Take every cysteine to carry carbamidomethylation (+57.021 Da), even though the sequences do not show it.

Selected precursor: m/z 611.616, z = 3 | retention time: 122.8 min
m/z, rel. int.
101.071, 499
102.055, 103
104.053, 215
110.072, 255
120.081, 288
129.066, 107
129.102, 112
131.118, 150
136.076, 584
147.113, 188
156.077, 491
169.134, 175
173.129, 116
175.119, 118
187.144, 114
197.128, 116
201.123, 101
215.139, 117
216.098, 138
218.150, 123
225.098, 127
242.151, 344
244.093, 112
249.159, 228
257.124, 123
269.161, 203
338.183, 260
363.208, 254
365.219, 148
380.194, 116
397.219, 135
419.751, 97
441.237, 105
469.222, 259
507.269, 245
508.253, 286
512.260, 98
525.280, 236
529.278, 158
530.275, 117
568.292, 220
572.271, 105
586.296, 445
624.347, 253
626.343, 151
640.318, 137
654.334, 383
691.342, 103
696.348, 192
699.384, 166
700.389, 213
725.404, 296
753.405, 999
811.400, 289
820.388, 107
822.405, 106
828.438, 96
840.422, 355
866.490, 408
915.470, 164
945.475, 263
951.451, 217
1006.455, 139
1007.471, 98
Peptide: SHLMVQMGEEYYFAK
Probability correct: 99%
Calculated monoisotopic mass: 1831.8273 Da
Explained intensity: 29%
Backbone bonds with an ion: 11 of 14
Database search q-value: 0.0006
Organism: Gallus gallus
Precursor neutral mass: 1831.826 Da
Stretches of unproven order: S1-H2, G8-E9
Annotated peaks: 101.07 imm Q | 102.06 imm E | 104.05 imm M | 110.07 imm H | 120.08 imm F | 129.10 y(1)-H2O | 136.08 imm Y | 147.11 y(1) | 201.12 y(2)-NH3 | 218.15 y(2) | 225.10 b(2) | 338.18 b(3) | 365.22 y(3) | 469.22 b(4) | 568.29 b(5) | 691.34 y(5) | 696.35 b(6) | 820.39 y(6) | 1006.46 y(8)

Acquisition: Recorded for this sample: organism: Gallus gallus; fraction: high-pH fraction 7. The peptides result from digestion with trypsin. The fragmentation method was HCD, and the measurements were made on Q Exactive.